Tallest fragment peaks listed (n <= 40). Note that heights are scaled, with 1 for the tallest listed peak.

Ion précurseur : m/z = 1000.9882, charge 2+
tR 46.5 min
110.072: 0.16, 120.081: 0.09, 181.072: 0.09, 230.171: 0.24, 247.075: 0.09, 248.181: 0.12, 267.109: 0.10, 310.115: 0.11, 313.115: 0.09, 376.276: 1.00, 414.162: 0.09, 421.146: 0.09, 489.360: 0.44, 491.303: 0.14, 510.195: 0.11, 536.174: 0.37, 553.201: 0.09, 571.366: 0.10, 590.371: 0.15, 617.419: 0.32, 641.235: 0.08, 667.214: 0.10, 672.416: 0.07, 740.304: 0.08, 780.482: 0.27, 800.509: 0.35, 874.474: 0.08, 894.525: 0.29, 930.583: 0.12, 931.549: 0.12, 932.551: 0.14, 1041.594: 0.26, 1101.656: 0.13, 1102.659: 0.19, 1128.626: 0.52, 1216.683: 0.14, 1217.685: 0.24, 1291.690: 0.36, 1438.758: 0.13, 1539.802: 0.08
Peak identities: [(120.081, "imm F"), (230.171, "whole tag"), (247.075, "b(2)"), (376.276, "y(1)"), (489.360, "y(2)"), (617.419, "y(3)"), (780.482, "y(4)"), (894.525, "y(5)"), (1041.594, "y(6)"), (1128.626, "y(7)"), (1291.690, "y(8)"), (1438.758, "y(9)"), (1539.802, "y(10)")]
Proposed sequence: MDGSATFYSFNYQIK(tmt) - 0.99
Modifications: a TMT 6/10/11-plex tag on K15
Molecular formula: C89[13C]4H134N19[15N]O27S
Monoisotopic mass: 1999.9553 Da
Precursor mass error: +3.3 ppm
Matched intensity: 53%
Backbone bonds with an ion: 11 of 14
From protein: HMW kininogen-II (Kng2, Q6S9I3)
Location: 65-79
Precursor neutral mass: 1999.962 Da
Order not fixed by the main ion series: M1-D2, G3-A5

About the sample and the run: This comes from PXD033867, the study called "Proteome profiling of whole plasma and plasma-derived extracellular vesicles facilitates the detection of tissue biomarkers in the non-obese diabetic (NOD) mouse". The origin of the sample is Mus musculus. Recorded for this sample: strain: NOD; fraction: HiRIEF fraction 02. enzyme=trypsin. The measurements used Q Exactive HF as the mass spectrometer and HCD for fragmentation.